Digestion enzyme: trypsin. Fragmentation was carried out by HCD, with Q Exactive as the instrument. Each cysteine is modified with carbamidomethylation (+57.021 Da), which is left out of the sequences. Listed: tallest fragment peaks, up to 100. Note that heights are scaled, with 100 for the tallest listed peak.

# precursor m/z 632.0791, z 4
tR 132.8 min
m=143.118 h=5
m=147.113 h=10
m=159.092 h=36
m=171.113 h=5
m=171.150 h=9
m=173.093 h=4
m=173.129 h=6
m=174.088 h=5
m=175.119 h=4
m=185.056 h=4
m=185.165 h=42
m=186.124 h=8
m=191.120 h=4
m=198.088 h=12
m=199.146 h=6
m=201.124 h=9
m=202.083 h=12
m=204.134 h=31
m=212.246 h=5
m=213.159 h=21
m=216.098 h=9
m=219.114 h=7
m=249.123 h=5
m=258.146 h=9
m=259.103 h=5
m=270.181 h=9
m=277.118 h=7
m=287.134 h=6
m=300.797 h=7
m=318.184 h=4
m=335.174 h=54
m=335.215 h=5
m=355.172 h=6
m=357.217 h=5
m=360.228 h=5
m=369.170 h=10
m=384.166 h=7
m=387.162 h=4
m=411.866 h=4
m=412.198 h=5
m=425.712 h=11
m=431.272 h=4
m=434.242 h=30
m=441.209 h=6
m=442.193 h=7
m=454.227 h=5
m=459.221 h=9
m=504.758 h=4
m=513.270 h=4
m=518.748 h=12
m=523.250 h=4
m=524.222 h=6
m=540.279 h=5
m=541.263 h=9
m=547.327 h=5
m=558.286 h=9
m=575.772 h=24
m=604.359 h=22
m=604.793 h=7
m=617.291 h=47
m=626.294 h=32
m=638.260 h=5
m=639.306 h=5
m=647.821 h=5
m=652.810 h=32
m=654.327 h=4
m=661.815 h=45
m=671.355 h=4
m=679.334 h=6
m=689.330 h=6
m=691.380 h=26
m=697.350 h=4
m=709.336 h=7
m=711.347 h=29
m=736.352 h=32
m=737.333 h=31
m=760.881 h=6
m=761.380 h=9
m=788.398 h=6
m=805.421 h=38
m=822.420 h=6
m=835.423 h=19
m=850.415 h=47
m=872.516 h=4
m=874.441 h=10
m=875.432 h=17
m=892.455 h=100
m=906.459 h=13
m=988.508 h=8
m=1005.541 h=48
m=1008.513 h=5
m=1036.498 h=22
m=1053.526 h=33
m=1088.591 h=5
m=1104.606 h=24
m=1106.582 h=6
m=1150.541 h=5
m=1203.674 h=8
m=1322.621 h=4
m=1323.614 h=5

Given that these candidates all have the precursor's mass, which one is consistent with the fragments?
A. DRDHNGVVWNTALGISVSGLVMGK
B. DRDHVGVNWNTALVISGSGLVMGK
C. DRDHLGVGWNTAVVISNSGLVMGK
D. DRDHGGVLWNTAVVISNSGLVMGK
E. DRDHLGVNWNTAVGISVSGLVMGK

DRDHGGVLWNTAVVISNSGLVMGK (D). Ion matches (b and y): 10 for A, 10 for B, 25 for C, 27 for D and 10 for E.

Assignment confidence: secure, 99%
Fragment assignments: 892.46 (y_9); 335.17 (y_3); 1005.54 (y_10); 850.42 (b_8); 617.29 (b_11-H2O^2); 661.82 (b_12^2); 185.17 (internal VL-CO); 805.42 (y_8); 159.09 (imm(W)); 652.81 (b_12-H2O^2); 626.29 (b_11^2); 737.33 (b_7); 204.13 (y_2); 434.24 (y_4); 711.35 (b_13^2); 691.38 (y_7); 575.77 (b_10^2); 1104.61 (y_11); 1036.50 (b_9); 213.16 (internal VL); 875.43 (y_9-NH3); 198.09 (internal NT-H2O); 518.75 (b_9^2); 202.08 (internal SN); 425.71 (b_8^2); 147.11 (y_1); 369.17 (b_7^2); 874.44 (y_9-H2O); 258.15 (internal SGL); 216.10 (internal NT); 171.15 (internal VV-CO); 201.12 (internal IS); 761.38 (b_14^2+i); 270.18 (internal GVL); 186.12 (y_2-H2O); 1203.67 (y_12); 988.51 (y_10-NH3); 709.34 (a_7); 524.22 (b_4); 287.13 (internal NTA); 822.42 (a_8); 760.88 (b_14^2); 788.40 (y_8-NH3); 199.15 (internal VV); 173.13 (internal IS-CO); 143.12 (internal AV-CO); 259.10 (internal NSG); 547.33 (y_5); 171.11 (internal AV); 638.26 (b_6); 1323.61 (b_12+i); 1150.54 (b_10); 174.09 (internal SN-CO); 387.16 (b_3); 1322.62 (b_12); 173.09 (internal TA)